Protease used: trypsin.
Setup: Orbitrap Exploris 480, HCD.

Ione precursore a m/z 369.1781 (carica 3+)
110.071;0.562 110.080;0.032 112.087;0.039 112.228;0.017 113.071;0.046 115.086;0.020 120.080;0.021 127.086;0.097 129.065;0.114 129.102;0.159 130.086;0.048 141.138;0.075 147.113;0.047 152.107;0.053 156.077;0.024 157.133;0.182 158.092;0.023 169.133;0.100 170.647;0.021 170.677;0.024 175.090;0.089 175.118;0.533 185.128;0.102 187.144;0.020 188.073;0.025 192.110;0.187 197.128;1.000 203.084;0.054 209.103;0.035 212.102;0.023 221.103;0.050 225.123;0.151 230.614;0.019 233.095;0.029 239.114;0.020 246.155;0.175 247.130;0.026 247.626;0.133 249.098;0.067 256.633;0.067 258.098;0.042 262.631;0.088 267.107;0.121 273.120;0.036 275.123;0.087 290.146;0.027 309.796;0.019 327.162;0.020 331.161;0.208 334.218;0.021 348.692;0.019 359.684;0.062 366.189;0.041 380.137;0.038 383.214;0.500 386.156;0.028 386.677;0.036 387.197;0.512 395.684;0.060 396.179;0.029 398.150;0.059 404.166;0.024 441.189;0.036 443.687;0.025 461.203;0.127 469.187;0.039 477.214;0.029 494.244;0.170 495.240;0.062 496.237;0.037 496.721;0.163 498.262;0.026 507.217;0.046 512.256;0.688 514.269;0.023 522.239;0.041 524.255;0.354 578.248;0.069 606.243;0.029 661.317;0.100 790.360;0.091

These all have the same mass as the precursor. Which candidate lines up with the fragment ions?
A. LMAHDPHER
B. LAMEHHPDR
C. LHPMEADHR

LAMEHHPDR, listed as B.

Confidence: firm, 99%
Fragment ions:
| m/z | ion |
|---|---|
| 110.071 | imm H |
| 112.087 | imm R-NH3 |
| 157.133 | a2+ |
| 158.092 | y1-NH3+ |
| 175.118 | y1+ |
| 185.128 | b2+ |
| 262.631 | y4++ |
| 273.120 | y2-NH3+ |
| 290.146 | y2+ |
| 331.161 | y5++ |
| 380.137 | int MEH-H2O |
| 386.156 | int EHH-H2O |
| 386.677 | y6-H2O++ |
| 387.197 | y3+ |
| 395.684 | y6++ |
| 398.150 | int MEH |
| 404.166 | int EHH |
| 461.203 | y7++ |
| 469.187 | int AMEH |
| 496.721 | y8++ |
| 524.255 | y4+ |
| 661.317 | y5+ |
| 790.360 | y6+ |